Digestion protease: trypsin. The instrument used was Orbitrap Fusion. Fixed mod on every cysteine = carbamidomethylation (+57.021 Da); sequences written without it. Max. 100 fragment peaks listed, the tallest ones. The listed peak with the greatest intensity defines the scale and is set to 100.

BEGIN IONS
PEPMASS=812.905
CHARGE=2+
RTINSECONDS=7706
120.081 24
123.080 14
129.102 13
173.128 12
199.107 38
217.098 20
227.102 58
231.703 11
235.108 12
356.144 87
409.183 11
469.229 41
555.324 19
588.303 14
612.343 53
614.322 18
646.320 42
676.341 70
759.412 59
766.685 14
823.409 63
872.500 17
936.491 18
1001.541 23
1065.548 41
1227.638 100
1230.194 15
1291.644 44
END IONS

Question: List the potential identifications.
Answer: FSVPEELFGPLSM(ox)R (99%)

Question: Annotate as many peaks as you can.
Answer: 1227.638 y11-CH4SO | 356.144 int(PEE) | 676.341 y6 | 823.409 y7 | 759.412 y7-CH4SO | 612.343 y6-CH4SO | 1291.644 y11 | 646.320 y11²⁺ | 1065.548 y9 | 469.229 int(PEEL) | 120.081 Imm-F | 1001.541 y9-CH4SO | 217.098 b2-H2O | 555.324 y5-CH4SO | 936.491 y8 | 614.322 y11-CH4SO²⁺ | 872.500 y8-CH4SO | 235.108 b2 | 409.183 y3